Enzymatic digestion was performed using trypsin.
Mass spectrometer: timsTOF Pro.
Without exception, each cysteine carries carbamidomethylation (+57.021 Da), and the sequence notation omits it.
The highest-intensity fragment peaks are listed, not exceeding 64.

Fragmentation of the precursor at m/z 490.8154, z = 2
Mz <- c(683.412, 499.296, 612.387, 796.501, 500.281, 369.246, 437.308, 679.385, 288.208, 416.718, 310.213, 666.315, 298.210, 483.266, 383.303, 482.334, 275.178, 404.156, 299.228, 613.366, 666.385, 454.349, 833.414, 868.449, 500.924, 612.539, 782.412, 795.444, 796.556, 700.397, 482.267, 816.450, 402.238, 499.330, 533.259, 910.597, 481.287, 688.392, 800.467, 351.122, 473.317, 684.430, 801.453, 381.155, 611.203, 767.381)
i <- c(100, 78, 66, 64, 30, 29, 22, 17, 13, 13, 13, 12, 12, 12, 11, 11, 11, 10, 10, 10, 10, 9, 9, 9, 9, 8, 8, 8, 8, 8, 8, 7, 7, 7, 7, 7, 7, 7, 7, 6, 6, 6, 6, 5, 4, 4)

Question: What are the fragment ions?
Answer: b3 298.210; internal-LPV 310.213; b4 369.246; y4 402.238; y5-NH3 482.267; b5 482.334; y5 499.296; y6 612.387; y7-NH3 666.385; y7 683.412; y8 796.501

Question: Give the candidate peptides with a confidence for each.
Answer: ALLALPVGAR, near certain

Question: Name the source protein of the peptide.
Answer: TetR-family transcriptional regulator (CCNA_02745, A0A0H3CBC7), residues 92 to 101.

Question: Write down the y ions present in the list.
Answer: y4, y5, y6, y7 and y8.